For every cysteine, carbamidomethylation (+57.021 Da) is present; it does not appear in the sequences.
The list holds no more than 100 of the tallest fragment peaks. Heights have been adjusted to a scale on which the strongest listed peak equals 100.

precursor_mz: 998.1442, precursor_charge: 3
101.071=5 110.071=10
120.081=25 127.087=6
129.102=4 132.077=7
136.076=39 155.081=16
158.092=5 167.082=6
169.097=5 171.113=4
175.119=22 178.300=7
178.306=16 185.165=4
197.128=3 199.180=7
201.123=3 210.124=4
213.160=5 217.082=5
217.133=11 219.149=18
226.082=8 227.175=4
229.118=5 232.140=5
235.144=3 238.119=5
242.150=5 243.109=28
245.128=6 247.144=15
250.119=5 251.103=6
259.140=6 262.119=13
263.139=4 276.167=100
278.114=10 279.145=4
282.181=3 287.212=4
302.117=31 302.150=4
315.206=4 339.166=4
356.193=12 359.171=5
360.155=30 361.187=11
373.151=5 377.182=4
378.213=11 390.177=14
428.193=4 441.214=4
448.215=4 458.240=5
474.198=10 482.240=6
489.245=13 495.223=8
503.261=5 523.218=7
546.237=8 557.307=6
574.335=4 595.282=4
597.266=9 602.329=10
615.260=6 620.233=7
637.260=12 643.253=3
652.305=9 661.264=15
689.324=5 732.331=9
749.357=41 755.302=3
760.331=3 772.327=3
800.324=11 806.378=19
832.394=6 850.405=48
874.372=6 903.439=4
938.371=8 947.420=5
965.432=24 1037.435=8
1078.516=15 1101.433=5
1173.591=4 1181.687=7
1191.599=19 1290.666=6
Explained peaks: y1 (175.119) | y2 (276.167) | y4 (448.215) | y5 (595.282) | y6 (652.305) | y7 (749.357) | y8 (850.405) | y9 (965.432) | y10 (1078.516) | y11 (1191.599) | y12 (1290.666) | b2 (247.144) | b3 (361.187) | b4 (489.245) | b5 (602.329) | b8 (903.439) | y1-NH3 (158.092) | y2-NH3 (259.140) | y7-NH3 (732.331) | y8-H2O (832.394) | y9-H2O (947.420) | y11-H2O (1173.591) | a2 (219.149) | a5 (574.335) | internal PG-CO (127.087) | internal PG (155.081) | internal VL-CO (185.165) | internal LI-CO (199.180) | internal ID-CO (201.123) | internal VL (213.160) | internal DT (217.082) | internal PF-CO (217.133) | internal LI (227.175) | internal ID (229.118) | internal YV-CO (235.144) | internal QL (242.150) | internal NQ (243.109) | internal PF (245.128) | internal YN-CO (250.119) | internal FN (262.119) | internal YV (263.139) | internal YN (278.114) | internal PGM[Oxidation] (302.117) | internal PGF (302.150) | internal NQL (356.193) | internal PGFG (359.171) | internal PFD (360.155) | internal NYV (377.182) | internal FNQ (390.177) | internal PGFGD (474.198) | internal FNQL (503.261) | internal PFDY (523.218) | internal PGM[Oxidation]PF (546.237) | internal PFDYN (637.260) | internal PGM[Oxidation]PFD (661.264) | internal PFDYNY (800.324) | immonium Q (101.071) | immonium F (120.081) | immonium Y (136.076)
Likeliest peptide: VFNQLPGM[Oxidation]PFDYNYVLIDTPGFGDTR
Confidence: very likely
Runners-up: VFNQLP[Oxidation]GMPFDYNYVLIDTPGFGDTR - long shot
Mods: oxidation on M8; Molecular formula: C138H198N32O41S; Explained intensity: 76%; Bond coverage: 16 of 25; Organism: Scylla paramamosain; Cleavage: one end was not made by the enzyme

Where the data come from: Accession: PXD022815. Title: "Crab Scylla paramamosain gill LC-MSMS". Species sampled: Scylla paramamosain. The digestion used trypsin. The fragmentation method was HCD, and the measurements were made on Orbitrap Fusion Lumos.